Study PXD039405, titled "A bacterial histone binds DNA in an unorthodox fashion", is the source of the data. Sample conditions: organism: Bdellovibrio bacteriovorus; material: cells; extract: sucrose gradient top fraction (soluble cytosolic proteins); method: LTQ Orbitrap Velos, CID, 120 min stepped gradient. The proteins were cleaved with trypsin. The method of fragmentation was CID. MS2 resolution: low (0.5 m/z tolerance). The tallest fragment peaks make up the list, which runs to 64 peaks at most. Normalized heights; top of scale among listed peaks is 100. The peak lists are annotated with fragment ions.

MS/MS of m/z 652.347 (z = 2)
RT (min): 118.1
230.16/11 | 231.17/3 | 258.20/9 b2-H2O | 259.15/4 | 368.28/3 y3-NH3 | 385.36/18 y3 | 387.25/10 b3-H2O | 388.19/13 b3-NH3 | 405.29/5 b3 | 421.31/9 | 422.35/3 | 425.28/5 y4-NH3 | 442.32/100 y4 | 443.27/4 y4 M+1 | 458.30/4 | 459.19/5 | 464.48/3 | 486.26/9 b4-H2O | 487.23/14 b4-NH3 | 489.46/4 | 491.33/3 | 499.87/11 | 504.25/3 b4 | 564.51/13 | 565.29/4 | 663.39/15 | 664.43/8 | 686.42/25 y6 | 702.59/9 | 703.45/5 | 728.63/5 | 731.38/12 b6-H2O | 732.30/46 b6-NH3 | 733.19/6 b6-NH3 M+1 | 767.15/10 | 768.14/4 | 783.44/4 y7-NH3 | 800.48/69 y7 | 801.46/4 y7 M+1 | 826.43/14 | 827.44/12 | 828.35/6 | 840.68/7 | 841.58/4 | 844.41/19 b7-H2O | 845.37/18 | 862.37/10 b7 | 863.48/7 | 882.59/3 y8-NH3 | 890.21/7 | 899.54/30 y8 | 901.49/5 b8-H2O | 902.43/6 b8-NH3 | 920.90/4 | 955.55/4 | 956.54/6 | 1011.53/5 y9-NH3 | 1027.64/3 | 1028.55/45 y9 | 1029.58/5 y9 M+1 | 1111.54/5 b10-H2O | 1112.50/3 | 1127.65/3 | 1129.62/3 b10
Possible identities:
1) QFEVNMLGPLR 99%
PTMs: none | Elemental formula: C58H94N16O16S | Calculated mass: 1302.6754 Da | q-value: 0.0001 | From protein: Oxidoreductase (B9G79_09240, A0A1Z3N8F1) | Species: Bdellovibrio bacteriovorus